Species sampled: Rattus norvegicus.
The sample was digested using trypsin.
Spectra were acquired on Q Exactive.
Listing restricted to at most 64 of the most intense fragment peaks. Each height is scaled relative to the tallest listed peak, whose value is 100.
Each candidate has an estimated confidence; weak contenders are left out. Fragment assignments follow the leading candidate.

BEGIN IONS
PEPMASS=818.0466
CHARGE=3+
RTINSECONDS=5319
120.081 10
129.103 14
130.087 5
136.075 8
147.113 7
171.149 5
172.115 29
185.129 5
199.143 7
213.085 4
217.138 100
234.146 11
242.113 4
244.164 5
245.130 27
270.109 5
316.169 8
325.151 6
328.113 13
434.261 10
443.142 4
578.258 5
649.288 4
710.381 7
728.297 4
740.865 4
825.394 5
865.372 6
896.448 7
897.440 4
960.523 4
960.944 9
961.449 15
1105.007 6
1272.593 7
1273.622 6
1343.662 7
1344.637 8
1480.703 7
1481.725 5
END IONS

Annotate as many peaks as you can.
147.113 -> y1 +K, 234.146 -> y2 +S, 434.261 -> y4 +SL, 710.381 -> y6 +FE, 825.394 -> y7 +D, 896.448 -> y8 +A, 1272.593 -> y11 +YNV, 1343.662 -> y12 +A, 1480.703 -> y13 +H, 740.865 -> y13²⁺, 960.944 -> y17²⁺, 245.130 -> b2 +MI, 316.169 -> b3 +A, 129.103 -> y1-H2O, 130.087 -> y1-NH3, 217.138 -> a2, 185.129 -> internal IA, 213.085 -> internal DP, 328.113 -> internal DPD, 443.142 -> internal DPDD, 578.258 -> internal PDDIH, 120.081 -> immonium F, 136.075 -> immonium Y, 961.449 -> y17²⁺ iso1

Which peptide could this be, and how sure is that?
MIATDPDDIHAYNVADFESLSK
Estimated confidence: very strong
Other possibilities: none close